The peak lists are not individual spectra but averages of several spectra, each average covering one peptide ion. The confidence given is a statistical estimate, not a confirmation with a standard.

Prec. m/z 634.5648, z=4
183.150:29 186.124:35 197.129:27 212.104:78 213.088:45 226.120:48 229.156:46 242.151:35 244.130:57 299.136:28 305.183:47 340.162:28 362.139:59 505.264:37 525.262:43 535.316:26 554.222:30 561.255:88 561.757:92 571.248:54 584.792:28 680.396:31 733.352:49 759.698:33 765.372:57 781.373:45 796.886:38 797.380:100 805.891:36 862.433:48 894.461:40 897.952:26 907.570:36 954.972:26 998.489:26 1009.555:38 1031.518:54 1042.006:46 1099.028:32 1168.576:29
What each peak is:
- 212.104: int(PN)
- 242.151: b3
- 244.130: y5-H2O^2
- 299.136: int(PNS)
- 305.183: y3
- 505.264: y5
- 571.248: int(PNSSNA)
- 584.792: y10^2
- 733.352: y12-NH3^2
- 765.372: y20^3
- 781.373: y7
- 796.886: y13-H2O^2
- 797.380: y13-NH3^2
- 805.891: y13^2
- 862.433: y14^2
- 894.461: y8
- 897.952: y15^2
- 954.972: y16^2
- 998.489: y17^2
- 1031.518: y9
- 1042.006: y18^2
- 1099.028: y19^2
- 1168.576: y10
Suggested sequence: AGLPNSSNALQQWHHLFEAEGTK
Match confidence: very high, 99%
Theoretical neutral mass: 2534.2302 Da
Backbone bonds with an ion: 14 of 22
Protein: Iron-sulfur cluster assembly protein SufD (sufD, P77689)
Position in protein: 2-24
Taxon: Escherichia coli
Order not shown by the fragments: A1-L3, Q11-W13, F17-E18, A19-E20, G21-K23

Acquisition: The sample was sourced from Escherichia coli. Fragmentation = HCD.